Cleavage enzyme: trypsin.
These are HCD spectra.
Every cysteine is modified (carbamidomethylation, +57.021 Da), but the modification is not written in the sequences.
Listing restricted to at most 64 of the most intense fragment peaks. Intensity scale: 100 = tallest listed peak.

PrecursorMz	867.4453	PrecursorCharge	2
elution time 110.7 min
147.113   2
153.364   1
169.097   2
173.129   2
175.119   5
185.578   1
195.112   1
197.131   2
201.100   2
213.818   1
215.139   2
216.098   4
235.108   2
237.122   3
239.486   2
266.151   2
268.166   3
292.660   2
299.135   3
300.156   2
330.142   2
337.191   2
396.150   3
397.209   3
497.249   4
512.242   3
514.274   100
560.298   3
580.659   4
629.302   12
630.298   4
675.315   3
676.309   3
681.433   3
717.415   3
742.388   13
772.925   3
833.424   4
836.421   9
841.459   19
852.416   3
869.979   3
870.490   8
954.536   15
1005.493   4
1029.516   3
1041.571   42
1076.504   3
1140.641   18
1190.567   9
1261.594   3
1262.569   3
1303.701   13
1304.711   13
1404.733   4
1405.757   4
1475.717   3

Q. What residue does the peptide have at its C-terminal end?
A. R, that is, arginine.

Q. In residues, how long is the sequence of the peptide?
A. Length: 16 residues.

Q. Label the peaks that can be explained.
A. 175.12 is y1, 514.27 is y4, 629.30 is y5, 742.39 is y6, 841.46 is y7, 954.54 is y8, 1041.57 is y9, 1140.64 is y10, 1303.70 is y11, 330.14 is b4, 497.25 is y4-NH3, 675.32 is b7-H2O, 216.10 is int(SQ), 1304.71 is y11 M+1

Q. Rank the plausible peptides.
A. GGSQTYVSLVIDPQNR
How sure: 99%

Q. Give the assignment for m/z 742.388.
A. The signal at m/z 742.388 corresponds to y6, namely the last 6 residues (IDPQNR), charge 1+.